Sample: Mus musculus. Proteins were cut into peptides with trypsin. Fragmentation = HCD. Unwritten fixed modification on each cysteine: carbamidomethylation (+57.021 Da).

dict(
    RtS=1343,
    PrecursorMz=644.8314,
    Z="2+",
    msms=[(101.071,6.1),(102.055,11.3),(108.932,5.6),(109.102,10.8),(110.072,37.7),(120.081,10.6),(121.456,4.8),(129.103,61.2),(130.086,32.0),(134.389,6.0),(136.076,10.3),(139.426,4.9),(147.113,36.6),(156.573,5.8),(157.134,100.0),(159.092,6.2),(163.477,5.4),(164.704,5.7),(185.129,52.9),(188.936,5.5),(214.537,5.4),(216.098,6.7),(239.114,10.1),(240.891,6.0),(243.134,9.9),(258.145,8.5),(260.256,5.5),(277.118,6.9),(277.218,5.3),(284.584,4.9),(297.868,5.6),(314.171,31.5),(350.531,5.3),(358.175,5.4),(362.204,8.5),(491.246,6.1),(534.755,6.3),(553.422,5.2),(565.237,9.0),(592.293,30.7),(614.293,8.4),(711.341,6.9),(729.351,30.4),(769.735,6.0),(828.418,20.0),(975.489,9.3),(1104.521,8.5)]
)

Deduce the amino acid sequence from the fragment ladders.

Precursor: m/z 644.8314; charge: 2+; neutral mass: 1287.648 Da.

From the C-terminus, the y series, with water plus one proton (19.018) as its origin:
y1 147.113: +128.095 = K
y3 362.204: +215.091 = maybe N + T, or Q + S; order not shown
y4 491.246: +129.042 = E
y5 592.293: +101.047 = T
y6 729.351: +137.058 = H
y7 828.418: +99.067 = V
y8 975.489: +147.071 = F
y9 1104.521: +129.032 = E
From the last y ion to the intact peptide (MH+): 184.13 = maybe A + L/I; order not shown

For the b series, read from the N-terminus and start from a proton (1.007):
b2 185.129: +184.122 = maybe A + L/I; order not shown
b3 314.171: +129.042 = E

Putting the steps together: <184.122>EFVHTE<215.091>K. This is not a full sequence.

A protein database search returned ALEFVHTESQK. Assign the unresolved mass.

The gap of 184.122 is AL, calculated 184.121.
The gap of 215.091 is SQ, calculated 215.091.
Its calculated mass is 1287.646 Da, and the precursor gives 1287.648.

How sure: 99%
Labelled peaks: 157.134 = a2+, 129.103 = y1-H2O+, 185.129 = b2+, 110.072 = H immonium, 147.113 = y1+, 130.086 = y1-NH3+, 314.171 = b3+, 592.293 = y5+, 729.351 = y6+, 828.418 = y7+, 102.055 = E immonium, 120.081 = F immonium, 239.114 = internal-HT, 243.134 = internal-LE, 975.489 = y8+, 362.204 = y3+, 1104.521 = y9+, 258.145 = y2-NH3+, 277.118 = internal-EF, 711.341 = y6-H2O+, 216.098 = internal-SQ, 101.071 = Q immonium, 491.246 = y4+